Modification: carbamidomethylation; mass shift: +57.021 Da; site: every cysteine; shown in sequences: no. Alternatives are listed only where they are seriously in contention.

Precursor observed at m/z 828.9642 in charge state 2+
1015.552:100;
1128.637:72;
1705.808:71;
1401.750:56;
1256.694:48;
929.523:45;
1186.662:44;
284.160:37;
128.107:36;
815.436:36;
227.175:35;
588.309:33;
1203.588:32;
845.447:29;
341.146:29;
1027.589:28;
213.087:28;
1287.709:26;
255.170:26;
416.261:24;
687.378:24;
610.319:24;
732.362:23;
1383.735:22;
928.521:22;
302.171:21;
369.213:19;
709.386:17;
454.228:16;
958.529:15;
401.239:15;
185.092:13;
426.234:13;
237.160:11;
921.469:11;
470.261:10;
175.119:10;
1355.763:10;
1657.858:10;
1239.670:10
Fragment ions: 175.12 (y1 +R); 732.36 (y6); 845.45 (y7 +L); 958.53 (y8 +L); 1015.55 (y9 +G); 1128.64 (y10 +L); 1256.69 (y11 +Q); 1355.76 (y12 +V); 302.17 (b3 +STL); 401.24 (b4 +V); 1239.67 (y11-NH3); 284.16 (b3-H2O); 470.26 (int(LLNE))
Proposed peptide: STLVQLGLLNESNLR
Probability: 99%
PTMs: none | Chemical formula: C71H125N21O24 | Monoisotopic mass: 1655.9206 Da | Mass error: -4.1 ppm | Share of listed intensity explained: 35% | Bond coverage: 8 of 14 | Neutral mass: 1655.914 Da

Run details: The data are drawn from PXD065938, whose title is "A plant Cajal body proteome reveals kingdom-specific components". Organism: Nicotiana benthamiana. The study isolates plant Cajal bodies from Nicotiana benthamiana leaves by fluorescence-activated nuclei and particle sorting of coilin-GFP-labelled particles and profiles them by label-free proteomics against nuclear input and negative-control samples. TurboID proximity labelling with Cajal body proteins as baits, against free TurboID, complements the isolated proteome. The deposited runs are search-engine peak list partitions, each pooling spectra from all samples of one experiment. The sample: material: leaf nuclear fractions and isolated Cajal bodies; extract: fluorescence-activated sorted nuclei and particles, crosslink reversed; method: label-free, Orbitrap Exploris 480, top20 HCD; pooled peak list. Protein digestion was performed with trypsin. Charge deconvolution was applied to those fragments whose charge was readable.